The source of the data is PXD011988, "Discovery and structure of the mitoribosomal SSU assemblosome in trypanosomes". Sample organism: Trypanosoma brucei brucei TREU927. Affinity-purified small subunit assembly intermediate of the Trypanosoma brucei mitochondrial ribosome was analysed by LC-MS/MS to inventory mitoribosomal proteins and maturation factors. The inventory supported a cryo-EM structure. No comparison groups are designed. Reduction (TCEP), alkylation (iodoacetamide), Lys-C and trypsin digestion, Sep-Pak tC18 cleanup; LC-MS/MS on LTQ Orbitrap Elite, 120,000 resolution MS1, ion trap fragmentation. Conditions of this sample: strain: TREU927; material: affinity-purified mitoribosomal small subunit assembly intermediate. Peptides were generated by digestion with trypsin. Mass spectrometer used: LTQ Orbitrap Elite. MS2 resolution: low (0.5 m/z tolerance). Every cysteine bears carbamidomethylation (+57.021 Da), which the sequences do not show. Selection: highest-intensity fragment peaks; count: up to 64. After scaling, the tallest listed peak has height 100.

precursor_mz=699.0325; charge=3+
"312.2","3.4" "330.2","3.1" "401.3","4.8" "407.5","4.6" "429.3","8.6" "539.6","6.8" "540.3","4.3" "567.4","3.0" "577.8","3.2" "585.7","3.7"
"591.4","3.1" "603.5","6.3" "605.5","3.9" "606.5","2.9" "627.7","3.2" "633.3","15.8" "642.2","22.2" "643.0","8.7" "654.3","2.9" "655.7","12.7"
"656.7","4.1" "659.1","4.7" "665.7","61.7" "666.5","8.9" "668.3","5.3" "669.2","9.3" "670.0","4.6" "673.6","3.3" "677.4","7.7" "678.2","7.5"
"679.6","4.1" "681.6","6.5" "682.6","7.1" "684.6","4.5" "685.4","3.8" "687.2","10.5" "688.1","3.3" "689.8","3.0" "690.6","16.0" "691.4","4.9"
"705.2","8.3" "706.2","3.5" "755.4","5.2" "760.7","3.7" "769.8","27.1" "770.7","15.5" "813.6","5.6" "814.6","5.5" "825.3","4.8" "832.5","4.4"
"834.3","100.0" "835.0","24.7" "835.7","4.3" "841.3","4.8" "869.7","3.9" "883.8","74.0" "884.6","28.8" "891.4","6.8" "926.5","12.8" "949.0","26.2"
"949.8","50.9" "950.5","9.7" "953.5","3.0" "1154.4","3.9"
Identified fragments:
312.2: b3-H2O
330.2: b3
429.3: b4
540.3: b5-H2O
603.5: y5
642.2: b11++
655.7: y11++
665.7: y17+++
669.2: b6-H2O
670.0: b6-H2O iso1
687.2: b6
688.1: b6 iso1
690.6: b12++
705.2: y12++
769.8: y13++
813.6: y7
834.3: y14++
883.8: y15++
949.0: y16++
Best hit: TPMVEEVRPNEPITLVDR
Confidence: 0.99
Could also be: none
Mods: none; Molecular formula: C90H151N25O30S; Theoretical neutral mass: 2094.0779 Da; Precursor error: -1.1 ppm; Bonds covered: 10 of 17; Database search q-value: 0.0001; Protein's organism: Trypanosoma brucei; Order not shown by the fragments: R8-E11, T14-R18